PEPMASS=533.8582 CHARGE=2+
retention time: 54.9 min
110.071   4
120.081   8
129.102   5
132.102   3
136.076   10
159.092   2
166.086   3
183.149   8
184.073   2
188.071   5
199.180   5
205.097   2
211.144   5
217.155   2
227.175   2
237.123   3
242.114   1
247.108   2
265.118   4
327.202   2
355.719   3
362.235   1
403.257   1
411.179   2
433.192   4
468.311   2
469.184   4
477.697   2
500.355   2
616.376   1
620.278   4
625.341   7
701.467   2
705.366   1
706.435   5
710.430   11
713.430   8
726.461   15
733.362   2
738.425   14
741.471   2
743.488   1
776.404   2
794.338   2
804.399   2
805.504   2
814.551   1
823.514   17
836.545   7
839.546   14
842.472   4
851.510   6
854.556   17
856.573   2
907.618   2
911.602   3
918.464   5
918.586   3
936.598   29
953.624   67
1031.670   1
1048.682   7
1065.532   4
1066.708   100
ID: LPLSRIRVI - 95%
Modified residues: none; Precursor mass error: -0.4 ppm; Bonds covered: 6 of 8; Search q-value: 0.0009; Observed mass: 1065.702 Da
Fragment matches:
110.071   4 n/a
120.081   8 n/a
129.102   5 n/a
132.102   3 y1
136.076   10 n/a
159.092   2 n/a
166.086   3 n/a
183.149   8 a2
184.073   2 n/a
188.071   5 n/a
199.180   5 n/a
205.097   2 n/a
211.144   5 b2
217.155   2 n/a
227.175   2 n/a
237.123   3 n/a
242.114   1 n/a
247.108   2 n/a
265.118   4 n/a
327.202   2 n/a
355.719   3 n/a
362.235   1 n/a
403.257   1 n/a
411.179   2 n/a
433.192   4 n/a
468.311   2 b8 2+
469.184   4 n/a
477.697   2 n/a
500.355   2 y4
616.376   1 n/a
620.278   4 n/a
625.341   7 n/a
701.467   2 n/a
705.366   1 n/a
706.435   5 n/a
710.430   11 n/a
713.430   8 n/a
726.461   15 y6-NH3
733.362   2 n/a
738.425   14 n/a
741.471   2 n/a
743.488   1 y6
776.404   2 n/a
794.338   2 n/a
804.399   2 n/a
805.504   2 n/a
814.551   1 n/a
823.514   17 n/a
836.545   7 b7
839.546   14 y7-NH3
842.472   4 n/a
851.510   6 n/a
854.556   17 n/a
856.573   2 y7
907.618   2 n/a
911.602   3 n/a
918.464   5 n/a
918.586   3 b8-NH3
936.598   29 y8-NH3
953.624   67 y8
1031.670   1 n/a
1048.682   7 n/a
1065.532   4 n/a
1066.708   100 p

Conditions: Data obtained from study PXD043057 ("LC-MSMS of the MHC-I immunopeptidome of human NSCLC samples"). The sample analysed here came from Homo sapiens. Recorded for this sample: material: lung tumor tissue; clinical group: non-small cell lung carcinoma; extract: MHC class I immunoprecipitation (W6/32), eluted peptides. There was no protease digestion in this experiment. Recorded on orbitrap.